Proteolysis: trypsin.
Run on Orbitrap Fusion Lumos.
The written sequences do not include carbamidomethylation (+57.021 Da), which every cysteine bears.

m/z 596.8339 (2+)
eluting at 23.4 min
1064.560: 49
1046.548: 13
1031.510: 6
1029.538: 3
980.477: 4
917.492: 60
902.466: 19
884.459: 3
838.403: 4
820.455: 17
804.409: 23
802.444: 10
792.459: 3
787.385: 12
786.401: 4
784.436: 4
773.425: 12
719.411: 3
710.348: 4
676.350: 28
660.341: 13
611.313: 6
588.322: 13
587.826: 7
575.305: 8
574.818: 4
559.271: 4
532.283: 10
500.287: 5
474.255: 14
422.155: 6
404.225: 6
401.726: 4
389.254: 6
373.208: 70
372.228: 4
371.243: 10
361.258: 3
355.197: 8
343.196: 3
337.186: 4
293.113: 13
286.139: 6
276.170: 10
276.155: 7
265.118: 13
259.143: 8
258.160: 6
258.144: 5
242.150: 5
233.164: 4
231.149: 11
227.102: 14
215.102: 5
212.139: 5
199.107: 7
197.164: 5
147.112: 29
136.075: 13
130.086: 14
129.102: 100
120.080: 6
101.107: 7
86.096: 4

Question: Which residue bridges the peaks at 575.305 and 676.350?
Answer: The distance between the peaks is 101.045, which fits the residue mass of threonine (T), 101.048.

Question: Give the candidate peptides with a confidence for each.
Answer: KFLQTTTPEK
Confidence: high
Competing matches: none

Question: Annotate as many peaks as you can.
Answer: 129.10 = y1-H2O, 373.21 = y3, 1064.56 = y9, 147.11 = y1, 676.35 = y6, 804.41 = y7, 820.46 = b7, 474.26 = y4, 227.10 = internal PE, 130.09 = y1-NH3, 588.32 = precursor-NH3++, 1046.55 = b9, 787.39 = y7-NH3, 802.44 = b7-H2O, 276.17 = b2, 371.24 = b3-H2O, 259.14 = b2-NH3, 355.20 = y3-H2O, 575.31 = y5, 587.83 = precursor-H2O++, 276.16 = y2, 101.11 = a1, 199.11 = internal TP, 258.16 = b2-H2O, 120.08 = imm(F), 389.25 = b3, 500.29 = b4-NH3, 258.14 = y2-H2O, 242.15 = internal LQ, 786.40 = y7-H2O, 401.73 = b7-H2O++, 86.10 = imm(L/I), 372.23 = b3-NH3, 719.41 = b6, 361.26 = a3, 792.46 = a7, 343.20 = internal LQT

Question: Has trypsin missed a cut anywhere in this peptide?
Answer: missed=1; after K1.

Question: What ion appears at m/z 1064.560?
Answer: The ion at m/z 1064.560 is y9, corresponding to the last 9 residues (FLQTTTPEK), charge 1+.

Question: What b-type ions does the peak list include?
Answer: b2, b3, b6, b7 and b9.